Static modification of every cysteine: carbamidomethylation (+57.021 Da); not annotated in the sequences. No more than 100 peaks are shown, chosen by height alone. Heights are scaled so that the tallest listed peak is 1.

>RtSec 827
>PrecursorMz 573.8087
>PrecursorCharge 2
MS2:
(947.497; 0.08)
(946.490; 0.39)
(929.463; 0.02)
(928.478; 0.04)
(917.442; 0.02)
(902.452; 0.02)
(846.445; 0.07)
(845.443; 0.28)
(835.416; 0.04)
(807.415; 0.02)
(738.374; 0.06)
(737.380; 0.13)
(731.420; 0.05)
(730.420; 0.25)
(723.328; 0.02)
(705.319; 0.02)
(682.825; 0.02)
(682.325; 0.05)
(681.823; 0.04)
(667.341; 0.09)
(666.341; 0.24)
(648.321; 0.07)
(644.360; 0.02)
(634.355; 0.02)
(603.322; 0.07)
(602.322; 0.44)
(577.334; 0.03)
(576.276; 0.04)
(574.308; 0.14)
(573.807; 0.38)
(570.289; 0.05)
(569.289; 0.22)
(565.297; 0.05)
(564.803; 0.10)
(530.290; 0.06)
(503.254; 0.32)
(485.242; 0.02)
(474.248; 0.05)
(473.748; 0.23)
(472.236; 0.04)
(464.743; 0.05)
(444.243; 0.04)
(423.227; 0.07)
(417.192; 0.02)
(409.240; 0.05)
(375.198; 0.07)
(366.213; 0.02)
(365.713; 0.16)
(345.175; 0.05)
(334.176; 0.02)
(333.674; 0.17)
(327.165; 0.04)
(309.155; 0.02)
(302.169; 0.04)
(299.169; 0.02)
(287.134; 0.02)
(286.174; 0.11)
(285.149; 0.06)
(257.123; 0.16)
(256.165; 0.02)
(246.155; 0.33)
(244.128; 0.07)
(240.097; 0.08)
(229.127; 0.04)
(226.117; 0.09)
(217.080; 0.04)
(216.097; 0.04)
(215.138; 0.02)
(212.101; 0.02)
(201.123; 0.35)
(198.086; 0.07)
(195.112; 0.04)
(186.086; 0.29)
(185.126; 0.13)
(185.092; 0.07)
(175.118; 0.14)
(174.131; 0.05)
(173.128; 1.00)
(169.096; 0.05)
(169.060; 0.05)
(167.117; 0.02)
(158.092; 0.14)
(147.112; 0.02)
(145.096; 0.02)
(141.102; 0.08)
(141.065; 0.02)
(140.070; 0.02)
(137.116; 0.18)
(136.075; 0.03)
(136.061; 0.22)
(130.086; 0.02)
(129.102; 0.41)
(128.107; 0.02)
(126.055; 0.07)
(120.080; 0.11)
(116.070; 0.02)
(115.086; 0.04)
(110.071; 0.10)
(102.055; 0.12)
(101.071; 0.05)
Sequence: SLTDKVQEAR
Confidence in the match: confident
Elemental formula: C47H83N15O18
Calculated monoisotopic mass: 1145.6041 Da
Precursor error: -1.0 ppm
Share of listed intensity explained: 58%
Cleavages seen: 9 of 9
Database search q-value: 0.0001
Residues whose order the peaks leave open: none
Labelled peaks:
ion	m/z
immonium Q	101.071
immonium E	102.055
y1-NH3	158.092
a2	173.128
a2 isotope	174.131
y1	175.118
b2	201.123
int LT	215.138
int TD	217.080
y2-NH3	229.127
int DK	244.128
y2	246.155
b3	302.169
int TDK-H2O	327.165
int TDK	345.175
y6++	365.713
y6++ isotope	366.213
y3	375.198
b4	417.192
y7++	423.227
int TDKV	444.243
y8-H2O++	464.743
y8++	473.748
y8++ isotope	474.248
y4-H2O	485.242
y4	503.254
y9++	530.290
prec-H2O++	564.803
prec-NH3++	565.297
prec++	573.807
prec++ isotope	574.308
y5	602.322
y5 isotope	603.322
b6	644.360
y6	730.420
y6 isotope	731.420
y7	845.443
y7 isotope	846.445
y8-H2O	928.478
y8-NH3	929.463
y8	946.490
y8 isotope	947.497

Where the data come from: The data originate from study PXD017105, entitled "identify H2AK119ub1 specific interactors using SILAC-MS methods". Sample origin: Homo sapiens. SILAC-labelled 293T nuclear extract; pull-down with biotinylated H2A or H2AK119ub1 mononucleosomes on streptavidin beads; light and heavy eluates combined, in-gel digested; nano-LC-MS/MS on Easy nLC 1000 with Q Exactive. Conditions of this sample: strain: HEK293T; material: nuclear extract pull-down; extract: mononucleosome pull-down, in-gel digest; bait: H2AK119ub1 mononucleosome and unmodified H2A mononucleosome mixed. For digestion, trypsin was used. Spectra were acquired by HCD fragmentation; the instrument was Q Exactive.